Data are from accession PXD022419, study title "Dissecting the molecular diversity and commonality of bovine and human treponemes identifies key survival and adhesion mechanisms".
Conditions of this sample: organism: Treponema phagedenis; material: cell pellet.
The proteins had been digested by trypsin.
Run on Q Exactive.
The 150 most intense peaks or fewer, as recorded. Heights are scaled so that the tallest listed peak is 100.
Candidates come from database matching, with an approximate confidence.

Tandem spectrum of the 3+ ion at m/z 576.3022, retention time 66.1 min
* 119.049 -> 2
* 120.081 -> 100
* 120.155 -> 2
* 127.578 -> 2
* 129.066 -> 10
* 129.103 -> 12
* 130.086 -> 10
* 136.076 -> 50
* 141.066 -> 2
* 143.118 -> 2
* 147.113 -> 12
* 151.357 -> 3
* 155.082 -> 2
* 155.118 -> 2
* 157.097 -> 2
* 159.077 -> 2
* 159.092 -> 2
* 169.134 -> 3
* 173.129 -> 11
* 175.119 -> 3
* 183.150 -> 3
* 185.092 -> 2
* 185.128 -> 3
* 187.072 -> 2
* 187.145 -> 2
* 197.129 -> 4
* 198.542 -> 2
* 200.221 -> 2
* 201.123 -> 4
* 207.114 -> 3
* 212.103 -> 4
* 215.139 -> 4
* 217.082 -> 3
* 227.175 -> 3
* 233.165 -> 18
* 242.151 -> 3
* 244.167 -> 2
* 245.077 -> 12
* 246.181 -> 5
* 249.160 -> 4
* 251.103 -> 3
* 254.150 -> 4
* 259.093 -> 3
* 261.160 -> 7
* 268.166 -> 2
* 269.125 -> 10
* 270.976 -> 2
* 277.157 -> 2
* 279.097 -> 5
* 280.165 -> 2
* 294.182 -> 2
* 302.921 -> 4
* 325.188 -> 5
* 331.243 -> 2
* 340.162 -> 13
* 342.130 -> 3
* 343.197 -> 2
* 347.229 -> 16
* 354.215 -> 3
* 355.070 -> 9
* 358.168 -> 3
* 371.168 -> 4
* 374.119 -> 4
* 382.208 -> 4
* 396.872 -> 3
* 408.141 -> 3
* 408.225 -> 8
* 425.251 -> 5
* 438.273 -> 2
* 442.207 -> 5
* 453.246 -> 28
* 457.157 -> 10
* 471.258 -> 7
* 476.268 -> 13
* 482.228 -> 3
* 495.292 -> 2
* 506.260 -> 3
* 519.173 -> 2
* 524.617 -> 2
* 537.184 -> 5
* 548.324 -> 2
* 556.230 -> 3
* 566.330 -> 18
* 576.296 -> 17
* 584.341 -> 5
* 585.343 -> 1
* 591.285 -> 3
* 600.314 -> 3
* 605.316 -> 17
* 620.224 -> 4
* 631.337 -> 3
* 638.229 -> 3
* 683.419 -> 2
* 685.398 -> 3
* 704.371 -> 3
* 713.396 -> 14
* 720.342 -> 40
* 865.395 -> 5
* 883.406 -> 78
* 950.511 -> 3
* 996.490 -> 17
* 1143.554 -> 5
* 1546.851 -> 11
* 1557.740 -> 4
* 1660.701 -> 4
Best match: AGAGTILFLYDEETVK, 99%
Mods: none
Precursor mass error: +1.3 ppm
Explained intensity: 73%
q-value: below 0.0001
From protein: Nitroreductase family protein (FUT82_08400, A0A0B7H142)
Position in protein: 82-97
Precursor neutral mass: 1725.885 Da
Assigned peaks:
F immonium: 120.081
b2: 129.066
y1-H2O: 129.103
y1-NH3: 130.086
Y immonium: 136.076
internal GT-H2O: 141.066
y1: 147.113
internal GT: 159.077
internal TV-CO: 173.129
internal TI-CO: 187.145
internal TI-H2O: 197.129
internal TV: 201.123
internal TI: 215.139
internal DE-CO: 217.082
internal IL: 227.175
internal LF-CO: 233.165
internal DE: 245.077
y2: 246.181
internal LY-CO: 249.160
internal YD-CO: 251.103
internal EE: 259.093
internal LF: 261.160
internal LY: 277.157
internal YD: 279.097
b5-H2O: 340.162
internal AGTI: 343.197
y3: 347.229
internal DEE: 374.119
internal YDE: 408.141
y7²⁺: 442.207
b6-H2O: 453.246
b6: 471.258
y4: 476.268
internal YDEE: 537.184
b7-H2O: 566.330
b7: 584.341
b7 iso1: 585.343
y5: 605.316
b8-H2O: 713.396
y6: 720.342
y7-H2O: 865.395
y7: 883.406
y8: 996.490
y9: 1143.554